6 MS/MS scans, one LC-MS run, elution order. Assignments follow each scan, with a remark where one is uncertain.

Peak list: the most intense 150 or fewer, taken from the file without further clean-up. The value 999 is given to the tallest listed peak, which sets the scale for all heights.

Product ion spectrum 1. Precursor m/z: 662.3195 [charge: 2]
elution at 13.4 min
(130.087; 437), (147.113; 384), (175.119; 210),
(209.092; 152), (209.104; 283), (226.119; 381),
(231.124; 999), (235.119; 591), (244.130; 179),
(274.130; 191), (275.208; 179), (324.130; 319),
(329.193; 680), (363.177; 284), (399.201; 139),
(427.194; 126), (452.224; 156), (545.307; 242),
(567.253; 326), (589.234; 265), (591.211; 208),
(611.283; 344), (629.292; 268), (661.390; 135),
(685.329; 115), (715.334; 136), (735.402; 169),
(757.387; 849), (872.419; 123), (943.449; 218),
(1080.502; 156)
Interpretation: DKHADPDFTKK plus a sodium ion in place of a proton (+21.982 Da), site not determined
How sure: probable
Peaks accounted for: 757.387 y6+ | 130.087 y1-NH3+ | 147.113 y1+ | 226.119 b2-H2O+ | 611.283 internal PD[Cation:Na]FTK | 567.253 b5+ | 324.130 internal HAD | 363.177 b3-H2O+ | 209.104 internal HA | 943.449 y8+ | 244.130 b2+ | 275.208 y2+ | 1080.502 y9+ | 452.224 b4+ | 872.419 y7+

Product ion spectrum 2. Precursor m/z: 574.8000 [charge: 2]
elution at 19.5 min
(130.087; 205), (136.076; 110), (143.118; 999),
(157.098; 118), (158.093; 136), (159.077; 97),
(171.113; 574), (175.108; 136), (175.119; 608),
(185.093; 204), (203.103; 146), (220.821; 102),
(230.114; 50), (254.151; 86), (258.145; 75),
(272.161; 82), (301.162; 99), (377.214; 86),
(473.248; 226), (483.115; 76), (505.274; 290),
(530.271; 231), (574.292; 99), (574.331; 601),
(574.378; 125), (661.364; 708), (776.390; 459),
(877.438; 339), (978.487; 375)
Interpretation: AVTTDGVQTTR
How sure: confident
Peaks accounted for: 143.118 a2+ | 661.364 y6+ | 175.119 y1+ | 171.113 b2+ | 776.390 y7+ | 978.487 y9+ | 877.438 y8+ | 505.274 y4+ | 530.271 y10-H2O++ | 185.093 internal TT-H2O | 203.103 internal TT | 175.108 internal TT-CO | 158.093 y1-NH3+ | 157.098 internal GV | 377.214 y3+ | 254.151 b3-H2O+ | 272.161 b3+ | 230.114 internal QT

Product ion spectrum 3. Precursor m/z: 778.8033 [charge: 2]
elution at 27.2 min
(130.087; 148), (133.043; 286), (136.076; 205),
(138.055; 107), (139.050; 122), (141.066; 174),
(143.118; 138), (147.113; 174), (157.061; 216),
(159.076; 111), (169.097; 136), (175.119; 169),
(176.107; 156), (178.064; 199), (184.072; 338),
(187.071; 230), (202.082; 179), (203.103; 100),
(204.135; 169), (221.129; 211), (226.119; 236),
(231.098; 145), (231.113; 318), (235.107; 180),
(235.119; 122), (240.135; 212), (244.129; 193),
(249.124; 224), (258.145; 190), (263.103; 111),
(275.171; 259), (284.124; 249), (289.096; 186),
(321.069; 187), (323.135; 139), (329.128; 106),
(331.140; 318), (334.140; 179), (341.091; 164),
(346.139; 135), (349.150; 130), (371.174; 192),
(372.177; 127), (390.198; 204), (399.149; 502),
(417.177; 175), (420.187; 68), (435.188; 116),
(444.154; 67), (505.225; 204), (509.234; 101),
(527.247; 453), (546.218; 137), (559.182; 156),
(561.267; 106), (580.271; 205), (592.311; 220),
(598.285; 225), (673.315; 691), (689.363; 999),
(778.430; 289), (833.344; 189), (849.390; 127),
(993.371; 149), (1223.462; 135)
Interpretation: ADFTEC[Carbamidomethyl]C[Carbamidomethyl]PADDKAG
How sure: confident
Peaks accounted for: 673.315 y7+ | 399.149 internal PADD | 527.247 internal PADDK | 133.043 immonium C(cam) | 275.171 y3+ | 284.124 internal PAD | 187.071 b2+ | 598.285 internal PADDKA | 390.198 y4+ | 505.225 y5+ | 258.145 y3-NH3+ | 833.344 y8+ | 334.140 b3+ | 417.177 y8++ | 993.371 y9+ | 546.218 b5-H2O+ | 1223.462 y11+ | 435.188 b4+ | 159.076 a2+ | 329.128 internal C[Carbamidomethyl]PA | 444.154 internal C[Carbamidomethyl]PAD

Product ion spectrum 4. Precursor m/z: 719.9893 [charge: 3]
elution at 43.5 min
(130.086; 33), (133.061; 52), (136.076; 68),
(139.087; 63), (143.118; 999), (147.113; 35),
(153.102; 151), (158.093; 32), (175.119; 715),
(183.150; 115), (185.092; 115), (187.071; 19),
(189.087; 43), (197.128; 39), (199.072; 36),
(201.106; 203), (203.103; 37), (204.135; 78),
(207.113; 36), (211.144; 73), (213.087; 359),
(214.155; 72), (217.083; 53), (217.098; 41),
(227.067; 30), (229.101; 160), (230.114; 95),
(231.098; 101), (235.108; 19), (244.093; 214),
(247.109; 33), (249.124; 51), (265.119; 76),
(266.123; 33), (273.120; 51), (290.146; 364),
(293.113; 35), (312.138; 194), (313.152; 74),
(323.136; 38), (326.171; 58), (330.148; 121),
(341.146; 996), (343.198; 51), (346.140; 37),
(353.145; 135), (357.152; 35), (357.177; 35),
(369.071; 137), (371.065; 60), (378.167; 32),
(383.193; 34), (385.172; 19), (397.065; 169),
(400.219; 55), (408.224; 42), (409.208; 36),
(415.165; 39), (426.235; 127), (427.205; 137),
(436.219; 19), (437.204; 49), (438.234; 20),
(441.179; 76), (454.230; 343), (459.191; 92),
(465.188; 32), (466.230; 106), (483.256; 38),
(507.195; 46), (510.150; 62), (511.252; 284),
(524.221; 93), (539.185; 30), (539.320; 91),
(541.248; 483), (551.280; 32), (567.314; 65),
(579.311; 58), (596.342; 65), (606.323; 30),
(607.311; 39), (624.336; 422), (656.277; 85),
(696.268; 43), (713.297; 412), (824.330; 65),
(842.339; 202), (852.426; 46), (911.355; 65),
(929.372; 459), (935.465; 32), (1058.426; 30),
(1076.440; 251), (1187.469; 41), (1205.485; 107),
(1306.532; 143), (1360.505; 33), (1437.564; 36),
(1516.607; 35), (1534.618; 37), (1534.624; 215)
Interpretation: [Carbamidomethyl]-LPDQLPMTEFSEGDNHDR
How sure: possible
Close rivals: LPD[Carbamidomethyl]QLPMTEFSEGDNHDR [unlikely]
Peaks accounted for for the leading candidate: 143.118 a1+ | 341.146 internal PDQ | 175.119 y1+ | 541.248 y4+ | 929.372 y8+ | 624.336 b5+ | 713.297 y6+ | 290.146 y2+ | 213.087 internal PD | 454.230 internal PDQL | 511.252 b4+ | 1076.440 y9+ | 1534.624 y13+ | 244.093 internal DQ | 201.106 internal PM-CO | 842.339 y7+ | 312.138 internal PMT-H2O | 229.101 internal PM | 1306.532 y11+ | 427.205 y3+ | 330.148 internal PMT | 185.092 internal PD-CO | 183.150 internal LP-CO | 1205.485 y10+ | 231.098 internal TE | 524.221 y4-NH3+ | 459.191 internal PMTE | 656.277 y5+ | 211.144 internal LP | 911.355 y8-H2O+ | 596.342 a5+ | 824.330 y7-H2O+ | 217.083 internal SE | 273.120 y2-NH3+ | 852.426 b7+ | 696.268 y6-NH3+ | 189.087 internal SE-CO | 217.098 internal FS-H2O | 1187.469 y10-H2O+ | 607.311 b5-NH3+ | 483.256 a4+ | 203.103 internal TE-CO | 199.072 internal SE-H2O | 1437.564 y12+ | 207.113 internal FS-CO | 1516.607 y13-H2O+ | 357.177 internal DQL | 357.152 y6++ | 383.193 b3+ | 465.188 y8++ | 935.465 b8-H2O+ | 158.093 y1-NH3+ | 551.280 internal PDQLP | 378.167 internal TEF | 1058.426 y9-H2O+ | 606.323 b5-H2O+ | 235.108 internal FS | 187.071 internal EG

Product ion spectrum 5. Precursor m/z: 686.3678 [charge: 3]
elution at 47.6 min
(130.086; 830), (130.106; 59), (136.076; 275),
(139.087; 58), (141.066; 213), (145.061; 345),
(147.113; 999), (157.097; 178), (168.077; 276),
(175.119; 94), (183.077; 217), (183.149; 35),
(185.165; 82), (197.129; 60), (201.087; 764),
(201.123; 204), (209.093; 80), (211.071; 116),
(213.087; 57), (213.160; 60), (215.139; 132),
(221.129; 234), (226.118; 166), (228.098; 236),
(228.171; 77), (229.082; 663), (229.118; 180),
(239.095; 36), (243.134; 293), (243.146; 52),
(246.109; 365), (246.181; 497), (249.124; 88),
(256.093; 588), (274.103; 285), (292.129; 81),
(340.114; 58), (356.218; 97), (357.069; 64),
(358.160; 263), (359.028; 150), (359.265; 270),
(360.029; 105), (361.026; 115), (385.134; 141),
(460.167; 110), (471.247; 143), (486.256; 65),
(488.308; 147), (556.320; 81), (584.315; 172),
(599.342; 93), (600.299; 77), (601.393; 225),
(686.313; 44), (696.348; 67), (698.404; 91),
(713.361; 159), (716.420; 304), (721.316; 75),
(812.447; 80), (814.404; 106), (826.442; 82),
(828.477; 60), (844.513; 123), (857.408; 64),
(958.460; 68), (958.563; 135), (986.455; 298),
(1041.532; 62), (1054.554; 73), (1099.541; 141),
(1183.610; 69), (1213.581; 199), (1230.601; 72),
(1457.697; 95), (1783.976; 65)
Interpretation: [Carbamidomethyl]-DTEGLRQELNKDLELVK
How sure: likely
Peaks accounted for: 147.113 y1+ | 130.086 y1-NH3+ | 256.093 b2-H2O+ | 246.181 y2+ | 246.109 a2+ | 145.061 a1+ | 716.420 y6+ | 986.455 b8+ | 243.134 internal EL | 274.103 b2+ | 359.265 y3+ | 358.160 internal DLE | 601.393 y5+ | 201.123 internal DL-CO | 1213.581 b10+ | 229.118 internal DL | 488.308 y4+ | 471.247 internal DLEL | 1099.541 b9+ | 385.134 b3-H2O+ | 958.563 y8+ | 215.139 internal EL-CO | 844.513 y7+ | 460.167 b4+ | 356.218 internal LEL | 698.404 y6-H2O+ | 185.165 internal LV-CO | 228.171 y2-H2O+ | 958.460 a8+ | 486.256 internal KDLE | 857.408 b7+ | 213.160 internal LV | 243.146 internal NK

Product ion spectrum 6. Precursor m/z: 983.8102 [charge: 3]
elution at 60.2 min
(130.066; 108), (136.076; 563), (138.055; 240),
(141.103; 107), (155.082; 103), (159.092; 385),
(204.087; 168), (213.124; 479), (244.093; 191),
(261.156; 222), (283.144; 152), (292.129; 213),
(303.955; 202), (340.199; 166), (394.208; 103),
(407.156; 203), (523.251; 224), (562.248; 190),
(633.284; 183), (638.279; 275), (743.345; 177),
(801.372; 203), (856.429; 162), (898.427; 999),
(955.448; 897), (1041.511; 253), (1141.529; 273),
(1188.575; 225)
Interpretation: FSSHVGGALGQFYQDVLWGPPAAADDNK as its M+2 isotope
How sure: probable
Peaks accounted for: 898.427 y9+ | 955.448 y10+ | 136.076 immonium Y | 159.092 immonium W | 1141.529 y11+ | 1041.511 b11+ | 1188.575 b12+ | 523.251 internal PPAAAD | 261.156 y2+ | 292.129 internal YQ | 407.156 internal YQD | 801.372 y8+ | 244.093 internal QD | 562.248 y5+ | 633.284 y6+ | 743.345 b8+ | 856.429 b9+ | 155.082 internal GP

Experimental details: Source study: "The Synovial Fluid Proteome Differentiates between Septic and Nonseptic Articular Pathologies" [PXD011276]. The sample is from Equus caballus. Conditions of this sample: material: synovial fluid; health: osteochondrosis; extract: ProteoMiner low-abundance protein enrichment, on-bead tryptic digest. The digesting enzyme was trypsin. Mass spectrometer: Q Exactive.